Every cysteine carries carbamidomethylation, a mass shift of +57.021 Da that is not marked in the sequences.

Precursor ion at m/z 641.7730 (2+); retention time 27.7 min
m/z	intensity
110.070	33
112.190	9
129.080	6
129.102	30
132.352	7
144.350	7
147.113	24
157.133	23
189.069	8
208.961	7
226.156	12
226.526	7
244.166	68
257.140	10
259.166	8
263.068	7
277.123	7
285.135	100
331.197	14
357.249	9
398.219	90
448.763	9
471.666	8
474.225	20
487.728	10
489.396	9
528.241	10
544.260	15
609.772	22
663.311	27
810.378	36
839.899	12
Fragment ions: 110.070 -> immonium H; 129.102 -> y1-H2O; 147.113 -> y1; 189.069 -> b2; 226.156 -> y2-H2O; 244.166 -> y2; 331.197 -> y3; 474.225 -> y8 2+; 544.260 -> y5-H2O; 609.772 -> parent-CH4SO 2+; 663.311 -> y6; 810.378 -> y7
Peptide call: MGM[Oxidation]HFTACSPK
P(correct): 70%
Could also be: M[Oxidation]GMHFTACSPK (prob. 30%)
These differ only in where the modification sits.
Protein: Ornithine carbamoyltransferase (argF, S6A930)
Observed mass: 1281.531 Da

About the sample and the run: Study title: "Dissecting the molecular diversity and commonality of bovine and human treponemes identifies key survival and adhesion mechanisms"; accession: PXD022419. Proteolysis: trypsin. Acquisition instrument: Q Exactive.